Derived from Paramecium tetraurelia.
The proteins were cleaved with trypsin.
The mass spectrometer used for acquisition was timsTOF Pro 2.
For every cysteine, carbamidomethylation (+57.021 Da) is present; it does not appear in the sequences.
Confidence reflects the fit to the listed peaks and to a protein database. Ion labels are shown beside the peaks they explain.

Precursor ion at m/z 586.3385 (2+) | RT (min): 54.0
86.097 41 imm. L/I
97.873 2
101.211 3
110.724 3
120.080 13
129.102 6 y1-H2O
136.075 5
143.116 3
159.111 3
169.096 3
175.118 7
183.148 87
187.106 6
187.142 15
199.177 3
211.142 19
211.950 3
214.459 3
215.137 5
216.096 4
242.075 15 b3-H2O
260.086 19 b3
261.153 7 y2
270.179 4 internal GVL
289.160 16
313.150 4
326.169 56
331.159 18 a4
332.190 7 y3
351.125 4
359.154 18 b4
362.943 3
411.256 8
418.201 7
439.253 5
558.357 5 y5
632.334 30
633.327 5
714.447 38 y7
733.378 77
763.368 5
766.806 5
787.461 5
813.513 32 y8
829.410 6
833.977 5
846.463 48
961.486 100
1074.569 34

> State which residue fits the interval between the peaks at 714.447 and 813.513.
Difference 99.066, in line with valine (V) (residue mass 99.068).

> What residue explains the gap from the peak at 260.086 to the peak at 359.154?
The peaks are 99.068 apart, matching valine (V) with residue mass 99.068.

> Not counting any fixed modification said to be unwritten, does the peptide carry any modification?
No modification to report.

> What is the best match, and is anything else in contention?
GSDVVGVLIANK - very strong

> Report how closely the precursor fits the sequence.
Against the calculated m/z of 586.3377, the error is +1.4 ppm.

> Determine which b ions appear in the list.
b3 and b4.

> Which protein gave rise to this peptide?
Uncharacterized protein (GSPATT00028427001, A0BFS5), residues 116 to 127; number of other genes with the same peptide: 2.